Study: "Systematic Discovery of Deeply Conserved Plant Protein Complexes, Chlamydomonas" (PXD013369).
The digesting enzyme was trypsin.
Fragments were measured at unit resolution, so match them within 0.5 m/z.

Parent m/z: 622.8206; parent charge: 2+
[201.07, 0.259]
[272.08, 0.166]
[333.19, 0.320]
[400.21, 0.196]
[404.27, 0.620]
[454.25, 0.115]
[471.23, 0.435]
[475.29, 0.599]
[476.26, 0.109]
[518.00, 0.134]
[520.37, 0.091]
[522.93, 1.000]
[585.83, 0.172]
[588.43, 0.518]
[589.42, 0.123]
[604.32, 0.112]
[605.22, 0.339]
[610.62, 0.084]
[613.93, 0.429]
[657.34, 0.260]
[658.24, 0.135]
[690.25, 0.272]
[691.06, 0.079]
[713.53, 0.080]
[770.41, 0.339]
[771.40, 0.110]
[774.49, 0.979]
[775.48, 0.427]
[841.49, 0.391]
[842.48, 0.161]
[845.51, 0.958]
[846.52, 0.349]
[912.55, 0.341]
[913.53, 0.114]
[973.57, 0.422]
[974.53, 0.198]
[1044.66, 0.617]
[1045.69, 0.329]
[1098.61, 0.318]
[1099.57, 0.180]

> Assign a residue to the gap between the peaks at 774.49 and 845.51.
Observed 71.02, residue mass 71.04, matched to alanine (A).

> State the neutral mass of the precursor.
That works out to 1243.627 Da: (m/z − 1.00728) × 2.

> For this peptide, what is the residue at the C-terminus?
That is lysine (K).

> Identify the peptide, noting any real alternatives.
1. AEAQAWIAAWK, almost certain

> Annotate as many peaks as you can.
  333.19 y2 +WK
  404.27 y3 +A
  475.29 y4 +A
  588.43 y5 +I
  774.49 y6 +W
  845.51 y7 +A
  973.57 y8 +Q
  1044.66 y9 +A
  522.93 y9(2+)
  201.07 b2 +AE
  272.08 b3 +A
  400.21 b4 +Q
  471.23 b5 +A
  657.34 b6 +W
  770.41 b7 +I
  841.49 b8 +A
  912.55 b9 +A
  1098.61 b10 +W
  454.25 b5-NH3
  613.93 precursor-H2O(2+)
  476.26 y4 13C
  589.42 y5 13C
  658.24 b6 13C
  771.40 b7 13C
  775.48 y6 13C
  842.48 b8 13C
  846.52 y7 13C
  913.53 b9 13C
  974.53 y8 13C
  1045.69 y9 13C
  1099.57 b10 13C

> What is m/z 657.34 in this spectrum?
Ion b6 is the peak at m/z 657.34: the first 6 residues (AEAQAW), charge 1+.